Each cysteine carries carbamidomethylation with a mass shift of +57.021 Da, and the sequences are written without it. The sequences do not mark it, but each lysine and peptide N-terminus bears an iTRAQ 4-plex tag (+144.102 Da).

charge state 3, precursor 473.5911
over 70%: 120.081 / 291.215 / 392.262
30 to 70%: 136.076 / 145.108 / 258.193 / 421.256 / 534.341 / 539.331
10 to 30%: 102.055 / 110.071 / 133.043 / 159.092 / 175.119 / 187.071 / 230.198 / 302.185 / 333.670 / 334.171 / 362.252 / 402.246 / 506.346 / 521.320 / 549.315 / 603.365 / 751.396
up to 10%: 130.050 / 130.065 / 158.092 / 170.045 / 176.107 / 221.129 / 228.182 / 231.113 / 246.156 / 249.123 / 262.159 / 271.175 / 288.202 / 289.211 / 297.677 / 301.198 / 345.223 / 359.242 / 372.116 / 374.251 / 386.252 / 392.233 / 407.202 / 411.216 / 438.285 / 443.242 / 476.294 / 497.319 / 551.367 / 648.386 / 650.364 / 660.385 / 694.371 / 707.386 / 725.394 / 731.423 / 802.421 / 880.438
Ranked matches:
  LYLCGEFTK - confident
Modified residues: only the fixed ones | Formula: C60[13C]6H103N13[15N]2O17S | Calculated monoisotopic mass: 1417.7519 Da | Precursor error: -0.3 ppm | Cleavages seen: 8 of 8 | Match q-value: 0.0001 | Protein: Outer dynein arm-docking complex subunit 4 (Odad4, Q9D4B2) | Order taken from the database: none
Assignments:
291.215	y1
392.262	y2
539.331	y3
725.394	y5
258.193	b1
421.256	b2
534.341	b3
694.371	b4
751.396	b5
880.438	b6
374.251	y2-H2O
521.320	y3-H2O
650.364	y4-H2O
707.386	y5-H2O
230.198	a1
506.346	a3
187.071	GE internal
221.129	FT-CO internal
231.113	FT-H2O internal
249.123	FT internal
102.055	Imm-E
120.081	Imm-F
133.043	Imm-C(cam)
136.076	Imm-Y
145.108	intact tag

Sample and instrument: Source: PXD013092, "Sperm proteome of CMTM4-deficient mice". The sample is from Mus musculus. The protease used was trypsin. Tandem mass spectra were obtained on Q Exactive.